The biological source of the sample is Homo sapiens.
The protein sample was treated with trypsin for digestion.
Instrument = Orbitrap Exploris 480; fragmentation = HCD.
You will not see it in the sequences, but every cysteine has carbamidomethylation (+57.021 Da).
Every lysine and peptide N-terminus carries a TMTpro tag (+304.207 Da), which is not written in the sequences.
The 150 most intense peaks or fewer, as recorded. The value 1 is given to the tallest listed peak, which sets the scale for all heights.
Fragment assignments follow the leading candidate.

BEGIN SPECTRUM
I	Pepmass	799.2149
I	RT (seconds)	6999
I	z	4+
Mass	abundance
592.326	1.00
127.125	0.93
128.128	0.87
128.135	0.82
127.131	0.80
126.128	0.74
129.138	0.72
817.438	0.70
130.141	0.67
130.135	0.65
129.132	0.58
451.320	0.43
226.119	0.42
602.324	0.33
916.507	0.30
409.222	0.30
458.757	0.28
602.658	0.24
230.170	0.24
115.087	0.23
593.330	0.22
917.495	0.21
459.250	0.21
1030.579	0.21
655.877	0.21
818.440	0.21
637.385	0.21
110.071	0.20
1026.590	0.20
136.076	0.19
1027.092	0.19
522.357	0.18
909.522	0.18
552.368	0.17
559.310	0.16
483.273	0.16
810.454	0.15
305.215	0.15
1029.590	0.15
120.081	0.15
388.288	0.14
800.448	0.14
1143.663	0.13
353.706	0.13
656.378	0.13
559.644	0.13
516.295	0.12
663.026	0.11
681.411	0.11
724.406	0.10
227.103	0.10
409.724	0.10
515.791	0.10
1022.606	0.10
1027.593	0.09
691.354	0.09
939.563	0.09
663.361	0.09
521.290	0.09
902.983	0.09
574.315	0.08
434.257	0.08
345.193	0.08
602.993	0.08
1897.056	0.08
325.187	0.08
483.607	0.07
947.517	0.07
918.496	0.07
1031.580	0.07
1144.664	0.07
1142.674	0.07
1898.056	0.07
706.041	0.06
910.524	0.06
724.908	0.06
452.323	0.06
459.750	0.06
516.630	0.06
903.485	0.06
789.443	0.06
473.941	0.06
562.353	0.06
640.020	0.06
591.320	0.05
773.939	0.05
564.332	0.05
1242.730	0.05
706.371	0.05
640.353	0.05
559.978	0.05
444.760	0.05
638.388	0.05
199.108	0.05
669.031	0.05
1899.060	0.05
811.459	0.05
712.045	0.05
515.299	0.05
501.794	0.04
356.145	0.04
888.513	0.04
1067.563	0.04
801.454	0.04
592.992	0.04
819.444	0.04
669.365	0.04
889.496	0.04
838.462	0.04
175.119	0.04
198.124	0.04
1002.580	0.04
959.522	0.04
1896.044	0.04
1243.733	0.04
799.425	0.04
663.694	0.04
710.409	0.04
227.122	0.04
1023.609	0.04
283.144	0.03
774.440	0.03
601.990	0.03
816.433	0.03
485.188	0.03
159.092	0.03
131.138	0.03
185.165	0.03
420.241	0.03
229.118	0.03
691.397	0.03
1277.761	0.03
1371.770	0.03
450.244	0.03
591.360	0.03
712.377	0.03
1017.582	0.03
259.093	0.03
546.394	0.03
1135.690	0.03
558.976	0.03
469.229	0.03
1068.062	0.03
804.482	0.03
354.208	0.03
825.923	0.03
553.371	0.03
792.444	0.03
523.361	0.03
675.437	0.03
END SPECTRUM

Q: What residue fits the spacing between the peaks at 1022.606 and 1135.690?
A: The gap amounts to 113.084; the matching residue is leucine or isoleucine (L/I) at residue mass 113.084.

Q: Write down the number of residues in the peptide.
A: It has 20 residues.

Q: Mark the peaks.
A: reporter = 126.128, reporter = 127.125, reporter = 127.131, reporter = 128.128, reporter = 128.135, reporter = 129.132, reporter = 129.138, reporter = 130.135, reporter = 130.141, reporter = 131.138, tag ion = 305.215, internal PQV = 325.187, internal PEE = 356.145, b1 = 434.257, y1 = 451.320, y1 M+1 = 452.323, internal LPEE = 469.229, internal PEEE = 485.188, b2 = 521.290, y2 = 552.368, y2 M+1 = 553.371, a3 = 564.332, b3-H2O = 574.315, b3 = 592.326, b3 M+1 = 593.330, internal EKI = 675.437, y3 = 681.411, internal EEK = 691.397, a5 = 789.443, y4-H2O = 792.444, internal EEKI = 804.482, y4 = 810.454, y4 M+1 = 811.459, b5 = 817.438, b5 M+1 = 818.440, b5 M+2 = 819.444, a6 = 888.513, y5 = 909.522, y5 M+1 = 910.524, b6 = 916.507, internal PEEEK = 917.495, internal PEEEK M+1 = 918.496, y12-H2O++ = 1017.582, y6 = 1022.606, y6 M+1 = 1023.609, y12++ = 1026.590, y12++ M+1 = 1027.092, y12++ M+2 = 1027.593, b7 = 1029.590, internal PEEEKI = 1030.579, internal PEEEKI M+1 = 1031.580, y7 = 1135.690, b8 = 1142.674

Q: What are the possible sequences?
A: {"ESAPQVLLPEEEKIIVEETK": "99%"}

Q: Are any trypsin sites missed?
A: Missed cleavage count: 1; located after K13.

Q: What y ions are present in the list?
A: y1, y2, y3, y4, y5, y6, y7 and y12.

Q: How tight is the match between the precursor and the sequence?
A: Theory gives m/z 799.2152; the error is then -0.3 ppm.